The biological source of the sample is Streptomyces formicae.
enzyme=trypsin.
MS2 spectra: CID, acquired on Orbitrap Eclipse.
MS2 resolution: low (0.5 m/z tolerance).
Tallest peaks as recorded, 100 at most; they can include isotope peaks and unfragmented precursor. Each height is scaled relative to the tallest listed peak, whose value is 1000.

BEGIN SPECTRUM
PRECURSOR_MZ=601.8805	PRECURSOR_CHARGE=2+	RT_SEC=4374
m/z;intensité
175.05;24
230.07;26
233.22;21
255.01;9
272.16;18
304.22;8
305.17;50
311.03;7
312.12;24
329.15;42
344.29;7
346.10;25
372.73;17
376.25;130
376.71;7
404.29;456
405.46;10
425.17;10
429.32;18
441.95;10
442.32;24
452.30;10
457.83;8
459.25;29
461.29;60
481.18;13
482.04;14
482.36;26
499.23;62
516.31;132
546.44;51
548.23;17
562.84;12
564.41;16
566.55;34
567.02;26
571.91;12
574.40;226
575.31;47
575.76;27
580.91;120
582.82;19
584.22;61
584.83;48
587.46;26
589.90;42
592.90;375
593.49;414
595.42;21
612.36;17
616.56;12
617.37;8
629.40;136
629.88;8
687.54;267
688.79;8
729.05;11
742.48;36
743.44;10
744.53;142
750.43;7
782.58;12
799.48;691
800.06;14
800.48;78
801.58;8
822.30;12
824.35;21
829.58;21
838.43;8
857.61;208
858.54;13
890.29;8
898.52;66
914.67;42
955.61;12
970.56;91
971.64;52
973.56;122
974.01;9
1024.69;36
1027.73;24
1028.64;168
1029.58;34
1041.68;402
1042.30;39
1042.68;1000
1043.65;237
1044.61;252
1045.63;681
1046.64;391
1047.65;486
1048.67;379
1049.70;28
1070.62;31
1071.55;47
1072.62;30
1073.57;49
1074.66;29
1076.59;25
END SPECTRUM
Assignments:
175.05 y(1)
329.15 y(3)-17
346.10 y(3)
376.25 a(1)
404.29 b(1)
405.46 b(1) M+1
442.32 y(4)-17
459.25 y(4)
461.29 b(2)
499.23 y(5)-17
516.31 y(5)
546.44 a(3)
574.40 b(3)
575.31 b(3) M+1
592.90 precursor-18^2
629.40 y(6)
687.54 b(4)
742.48 y(7)
743.44 y(7) M+1
744.53 b(5)
799.48 y(8)
829.58 a(6)
857.61 b(6)
858.54 b(6) M+1
914.67 b(7)
1028.64 b(8)
1029.58 b(8) M+1
Plausible peptides: {"[TMTpro]-VGIIGLGNR": "almost certain"}
Monoisotopic mass: 1201.7467 Da
Intensity explained: 37%
Bonds covered: 8 of 8
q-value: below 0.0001
Stretches of unproven order: none